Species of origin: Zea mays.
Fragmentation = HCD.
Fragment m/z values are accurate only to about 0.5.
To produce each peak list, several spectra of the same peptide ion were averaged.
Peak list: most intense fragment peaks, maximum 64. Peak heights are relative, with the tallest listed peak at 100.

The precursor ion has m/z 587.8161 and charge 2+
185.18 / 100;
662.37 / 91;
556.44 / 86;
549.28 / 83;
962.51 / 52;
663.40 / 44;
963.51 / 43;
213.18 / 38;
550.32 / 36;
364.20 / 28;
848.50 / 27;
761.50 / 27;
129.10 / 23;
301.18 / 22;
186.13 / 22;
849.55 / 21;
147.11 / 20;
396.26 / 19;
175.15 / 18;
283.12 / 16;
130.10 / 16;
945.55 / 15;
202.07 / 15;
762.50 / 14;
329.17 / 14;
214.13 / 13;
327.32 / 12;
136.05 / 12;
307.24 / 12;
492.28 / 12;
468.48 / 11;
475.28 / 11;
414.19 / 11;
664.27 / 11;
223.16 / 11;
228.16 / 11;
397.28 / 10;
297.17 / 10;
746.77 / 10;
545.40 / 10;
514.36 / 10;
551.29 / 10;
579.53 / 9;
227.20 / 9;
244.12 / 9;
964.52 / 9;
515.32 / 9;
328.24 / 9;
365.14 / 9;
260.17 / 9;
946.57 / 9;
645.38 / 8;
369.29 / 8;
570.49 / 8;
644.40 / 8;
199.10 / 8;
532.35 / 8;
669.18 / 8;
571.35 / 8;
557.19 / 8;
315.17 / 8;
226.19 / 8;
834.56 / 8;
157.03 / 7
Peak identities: {"y1": 147.11, "y2": 307.24, "y3": 364.20, "y4": 492.28, "y5": 549.28, "y6": 662.37, "y7": 761.50, "y8": 848.50, "y9": 962.51, "b2": 213.18, "b3": 327.32, "b4": 414.19, "y1-H2O": 129.10, "y4-NH3": 475.28, "y6-NH3": 645.38, "b4-H2O": 396.26, "a2": 185.18, "y3 M+1": 365.14, "y5 M+1": 550.32, "y6 M+1": 663.40, "y7 M+1": 762.50}
Possible sequences:
#1 VLNSVIGQGC[Carbamidomethyl]K - 99%
Elemental formula: C49H87N15O16S
Bond coverage: 9 of 10